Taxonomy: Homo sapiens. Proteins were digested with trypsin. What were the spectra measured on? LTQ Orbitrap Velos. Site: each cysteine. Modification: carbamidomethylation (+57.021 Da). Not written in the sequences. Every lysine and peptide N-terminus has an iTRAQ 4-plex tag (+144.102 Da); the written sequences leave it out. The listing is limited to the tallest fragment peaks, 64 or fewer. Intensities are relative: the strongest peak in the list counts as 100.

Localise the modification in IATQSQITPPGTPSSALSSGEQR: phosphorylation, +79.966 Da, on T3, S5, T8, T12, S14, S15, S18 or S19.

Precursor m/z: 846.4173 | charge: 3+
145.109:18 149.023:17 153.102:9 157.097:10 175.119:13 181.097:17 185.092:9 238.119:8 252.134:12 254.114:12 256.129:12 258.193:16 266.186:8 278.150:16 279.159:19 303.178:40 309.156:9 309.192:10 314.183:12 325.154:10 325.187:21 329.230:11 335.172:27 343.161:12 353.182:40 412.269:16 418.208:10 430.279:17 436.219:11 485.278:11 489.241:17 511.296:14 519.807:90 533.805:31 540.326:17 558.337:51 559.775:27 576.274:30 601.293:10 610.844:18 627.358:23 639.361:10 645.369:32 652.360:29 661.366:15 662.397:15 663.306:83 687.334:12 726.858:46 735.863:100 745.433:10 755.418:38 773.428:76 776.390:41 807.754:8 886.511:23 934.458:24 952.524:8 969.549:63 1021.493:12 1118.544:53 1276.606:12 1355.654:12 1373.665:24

Localization to T8 is in line with b5 at 645.369, b6 at 773.428 and b7 at 886.511; localization to S5 is not. With the modification on T8 there is a fit to y14++ at 687.334, y15++ at 735.863 and y14 at 1373.665; with it on T12 there is not. Ion evidence (b4 at 558.337, b5 at 645.369 and b6 at 773.428) fits T8, not T3. Result: site T8, IATQSQIT(ph)PPGTPSSALSSGEQR.

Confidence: firm, 99%
Ions assigned: {"735.863": "y15++", "663.306": "y6", "773.428": "b6", "969.549": "b8-H3PO4", "1118.544": "y11", "558.337": "b4", "726.858": "y15-H2O++", "776.390": "y7", "303.178": "y2", "353.182": "int PPGT", "755.418": "b6-H2O", "645.369": "b5", "576.274": "y5", "559.775": "y11++", "934.458": "y9", "1373.665": "y14", "886.511": "b7", "627.358": "b5-H2O", "145.109": "tag ion", "430.279": "b3", "540.326": "b4-H2O", "489.241": "y4", "258.193": "b1", "412.269": "b3-H2O", "175.119": "y1", "687.334": "y14++", "1021.493": "y10", "256.129": "int PGT", "1276.606": "y13", "343.161": "int GTPS", "1355.654": "y14-H2O", "252.134": "int PPG", "329.230": "b2", "157.097": "int PS-CO", "601.293": "y12-H2O++", "745.433": "a6", "185.092": "int PS", "238.119": "int PGT-H2O"}